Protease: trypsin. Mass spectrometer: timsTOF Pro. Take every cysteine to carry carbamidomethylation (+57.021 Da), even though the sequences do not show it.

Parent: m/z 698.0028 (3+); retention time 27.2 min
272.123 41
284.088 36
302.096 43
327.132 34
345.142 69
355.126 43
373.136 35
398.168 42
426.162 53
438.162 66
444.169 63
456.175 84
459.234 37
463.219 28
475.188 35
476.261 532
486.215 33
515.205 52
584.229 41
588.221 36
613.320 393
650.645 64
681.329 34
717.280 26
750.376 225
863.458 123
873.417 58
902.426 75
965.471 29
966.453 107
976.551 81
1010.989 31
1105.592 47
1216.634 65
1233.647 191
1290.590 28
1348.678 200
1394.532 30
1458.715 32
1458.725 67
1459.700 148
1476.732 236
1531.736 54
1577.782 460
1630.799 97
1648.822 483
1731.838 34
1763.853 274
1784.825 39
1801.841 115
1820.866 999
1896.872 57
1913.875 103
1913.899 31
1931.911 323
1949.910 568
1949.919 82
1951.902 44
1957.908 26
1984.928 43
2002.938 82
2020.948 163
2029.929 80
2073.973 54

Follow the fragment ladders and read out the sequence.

Precursor (3+) at m/z 698.0028: neutral mass 2090.987 Da.

y ions in order from the C-terminus, measured from water plus a proton (19.018):
y? 476.261: +457.243 = a gap of unknown composition
y? 613.320: +137.059 = H
y? 750.376: +137.056 = H
y? 863.458: +113.082 = L/I
y? 976.551: +113.093 = L/I
y? 1105.592: +129.041 = E
y? 1233.647: +128.055 = Q
y? 1348.678: +115.031 = D
y? 1476.732: +128.054 = Q
y? 1577.782: +101.050 = T
y? 1648.822: +71.040 = A
y? 1763.853: +115.031 = D
y? 1820.866: +57.013 = G
y? 1949.910: +129.044 = E
y? 2020.948: +71.038 = A
From the final y ion to the whole peptide (MH+): 71.05 = A

Starting from a proton (1.007), the b series reads from the N-terminus:
b? 272.123: +271.116 = a gap that could be D + R
b? 444.169: +172.046 = a gap that could be D + G
b? 515.205: +71.036 = A

That gives AAEGDATQDQELLHH[gap 457.243]; these steps do not settle the rest. Each L may be isoleucine.

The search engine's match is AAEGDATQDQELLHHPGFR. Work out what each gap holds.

PGFR accounts for the 457.243 gap (calc. 457.244).
Its calculated mass is 2090.977 Da, and the precursor gives 2090.987.

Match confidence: 0.99
Identified fragments: 1820.866 [y16]; 1949.910 [y17]; 476.261 [y4]; 1648.822 [y14]; 1577.782 [y13]; 613.320 [y5]; 1931.911 [y17-H2O]; 1763.853 [y15]; 1476.732 [y12]; 750.376 [y6]; 1348.678 [y11]; 1233.647 [y10]; 2020.948 [y18]; 1459.700 [y12-NH3]; 863.458 [y7]; 966.453 [y17-H2O(2+)]; 1630.799 [y14-H2O]; 2002.938 [y18-H2O]; 976.551 [y8]; 902.426 [y16-NH3(2+)]; 345.142 [TQD internal]; 1458.725 [y12-H2O]; 1216.634 [y10-NH3]; 650.645 [y17(3+)]; 444.169 [b5]; 873.417 [y15-H2O(2+)]; 426.162 [b5-H2O]; 515.205 [b6]; 1105.592 [y9]; 302.096 [EGD internal]; 355.126 [DQE-H2O internal]; 272.123 [b3]; 459.234 [y4-NH3]; 284.088 [EGD-H2O internal]; 373.136 [DQE internal]; 327.132 [TQD-H2O internal]; 1010.989 [y18(2+)]